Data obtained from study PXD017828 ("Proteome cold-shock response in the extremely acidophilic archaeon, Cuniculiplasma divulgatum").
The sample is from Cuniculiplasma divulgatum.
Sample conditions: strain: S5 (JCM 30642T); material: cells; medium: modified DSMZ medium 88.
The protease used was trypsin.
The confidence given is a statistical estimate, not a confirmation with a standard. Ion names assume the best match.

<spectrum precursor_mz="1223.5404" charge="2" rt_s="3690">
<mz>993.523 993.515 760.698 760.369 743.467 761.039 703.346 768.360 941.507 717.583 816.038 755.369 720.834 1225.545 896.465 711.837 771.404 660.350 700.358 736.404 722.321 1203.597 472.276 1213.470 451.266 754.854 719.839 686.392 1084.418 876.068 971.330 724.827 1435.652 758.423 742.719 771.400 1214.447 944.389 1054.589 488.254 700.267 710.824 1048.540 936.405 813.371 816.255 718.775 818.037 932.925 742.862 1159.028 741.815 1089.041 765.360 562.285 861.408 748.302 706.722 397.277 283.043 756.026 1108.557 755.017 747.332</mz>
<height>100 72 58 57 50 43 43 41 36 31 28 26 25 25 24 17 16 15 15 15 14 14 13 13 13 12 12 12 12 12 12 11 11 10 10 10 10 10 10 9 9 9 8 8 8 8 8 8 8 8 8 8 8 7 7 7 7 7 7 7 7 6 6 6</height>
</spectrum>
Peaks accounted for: 700.267 = y(5), 944.389 = y(7) +ML, 755.369 = b(9)-H2O
Candidates, best first:
#1 SISGSNIGGIEETQEMLDYC[Carbamidomethyl]DK (0.60)
Neutral mass: 2445.066 Da